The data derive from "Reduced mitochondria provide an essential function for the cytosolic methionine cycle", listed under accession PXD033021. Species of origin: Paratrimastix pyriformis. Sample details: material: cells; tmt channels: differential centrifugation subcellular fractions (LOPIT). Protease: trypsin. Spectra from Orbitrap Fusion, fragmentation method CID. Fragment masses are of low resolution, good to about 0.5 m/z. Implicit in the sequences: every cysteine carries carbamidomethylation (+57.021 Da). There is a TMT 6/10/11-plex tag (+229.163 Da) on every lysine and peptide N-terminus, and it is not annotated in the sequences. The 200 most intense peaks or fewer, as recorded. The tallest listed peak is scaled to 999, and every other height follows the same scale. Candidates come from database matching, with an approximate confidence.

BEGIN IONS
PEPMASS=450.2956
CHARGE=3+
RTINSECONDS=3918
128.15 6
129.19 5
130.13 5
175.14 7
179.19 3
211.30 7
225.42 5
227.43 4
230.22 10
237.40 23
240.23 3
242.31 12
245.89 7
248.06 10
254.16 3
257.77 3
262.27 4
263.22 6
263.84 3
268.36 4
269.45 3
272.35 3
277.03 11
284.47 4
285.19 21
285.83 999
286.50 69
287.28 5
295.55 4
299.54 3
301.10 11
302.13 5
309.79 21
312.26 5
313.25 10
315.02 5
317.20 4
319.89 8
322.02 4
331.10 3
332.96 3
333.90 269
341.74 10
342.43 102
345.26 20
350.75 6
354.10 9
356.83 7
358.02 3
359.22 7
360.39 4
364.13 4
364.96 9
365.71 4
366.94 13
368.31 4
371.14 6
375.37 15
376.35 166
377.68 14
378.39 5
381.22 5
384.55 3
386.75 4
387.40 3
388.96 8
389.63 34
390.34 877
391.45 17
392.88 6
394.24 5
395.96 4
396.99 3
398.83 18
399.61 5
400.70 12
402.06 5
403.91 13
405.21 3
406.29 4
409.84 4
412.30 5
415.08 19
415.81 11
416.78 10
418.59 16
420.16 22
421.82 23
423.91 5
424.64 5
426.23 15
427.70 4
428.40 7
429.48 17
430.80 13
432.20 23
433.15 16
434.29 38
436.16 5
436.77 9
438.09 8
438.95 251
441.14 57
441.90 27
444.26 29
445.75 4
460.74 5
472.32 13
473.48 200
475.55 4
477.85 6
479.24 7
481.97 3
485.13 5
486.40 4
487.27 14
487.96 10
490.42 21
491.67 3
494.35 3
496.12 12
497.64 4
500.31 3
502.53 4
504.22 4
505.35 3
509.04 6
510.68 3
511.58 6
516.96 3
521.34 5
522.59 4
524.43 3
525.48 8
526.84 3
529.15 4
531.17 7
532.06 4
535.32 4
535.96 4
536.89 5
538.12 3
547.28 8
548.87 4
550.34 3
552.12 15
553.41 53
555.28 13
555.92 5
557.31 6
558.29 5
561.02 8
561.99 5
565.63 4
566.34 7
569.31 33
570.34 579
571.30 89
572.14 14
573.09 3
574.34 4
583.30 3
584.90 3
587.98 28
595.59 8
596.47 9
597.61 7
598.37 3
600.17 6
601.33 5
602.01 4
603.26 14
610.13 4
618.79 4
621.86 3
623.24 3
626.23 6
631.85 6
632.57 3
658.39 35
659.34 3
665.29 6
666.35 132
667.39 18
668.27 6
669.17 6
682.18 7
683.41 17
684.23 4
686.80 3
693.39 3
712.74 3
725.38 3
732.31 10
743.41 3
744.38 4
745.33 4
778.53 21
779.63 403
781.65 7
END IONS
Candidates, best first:
1. HSVILPPK, 99%
Molecular formula: C58[13C]8H111N13[15N]2O14; Monoisotopic mass: 1347.8644 Da; Share of listed intensity explained: 71%; Protein: Ornithine cyclodeaminase (PAPYR_8564, A0ABQ8UAD1); Residues: 48-55; Organism: Paratrimastix pyriformis
Fragment assignments:
y2++ 237.40
y3++ 285.83
b4++ 333.90
y4++ 342.43
y1 376.35
b5++ 390.34
b6++ 438.95
y2 473.48
y3 570.34
y3 M+1 571.30
b4 666.35
b4 M+1 667.39
b5 779.63